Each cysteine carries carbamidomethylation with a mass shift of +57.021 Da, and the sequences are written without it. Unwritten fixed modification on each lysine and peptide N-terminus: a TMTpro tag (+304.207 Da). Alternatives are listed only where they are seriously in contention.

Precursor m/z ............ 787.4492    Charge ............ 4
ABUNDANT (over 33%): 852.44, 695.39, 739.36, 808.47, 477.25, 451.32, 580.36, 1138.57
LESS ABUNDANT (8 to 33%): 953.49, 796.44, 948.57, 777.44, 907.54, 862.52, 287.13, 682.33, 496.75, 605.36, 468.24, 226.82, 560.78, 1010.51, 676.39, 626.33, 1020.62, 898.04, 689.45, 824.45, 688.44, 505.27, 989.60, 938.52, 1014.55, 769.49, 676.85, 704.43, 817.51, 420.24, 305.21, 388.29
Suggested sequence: DFDGLTGQLTAGKDVLVLDEK [confident, 99%]
PTMs: only the fixed ones
Precursor mass error: -0.5 ppm
Explained intensity: 66%
Bonds covered: 16 of 20
Protein's organism: Bdellovibrio bacteriovorus
Measured neutral mass: 3145.768 Da
Order not fixed by the main ion series: F2-G4, G12-D14
Peak labels: 287.13 (internal TGQ), 305.21 (whole tag), 420.24 (b1), 451.32 (y1), 580.36 (y2), 605.36 (internal GKD), 695.39 (y3), 704.43 (internal GKDV), 739.36 (b4), 808.47 (y4), 824.45 (a5), 852.44 (b5), 862.52 (y10(2+)), 898.04 (y11(2+)), 907.54 (y5), 948.57 (y12(2+)), 953.49 (b6), 1010.51 (b7), 1014.55 (b14(2+)), 1020.62 (y6), 1138.57 (b8)

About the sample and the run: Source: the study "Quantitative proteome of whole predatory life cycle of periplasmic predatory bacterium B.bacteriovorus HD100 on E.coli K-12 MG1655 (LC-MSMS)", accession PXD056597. Species sampled: Bdellovibrio bacteriovorus HD100. Sample details: strain: HD100 and K-12 MG1655; material: cell pellet; genotype: wild type; medium: Ca/HEPES buffer. Proteolytic enzyme: trypsin. Spectrometer: Orbitrap Fusion Lumos.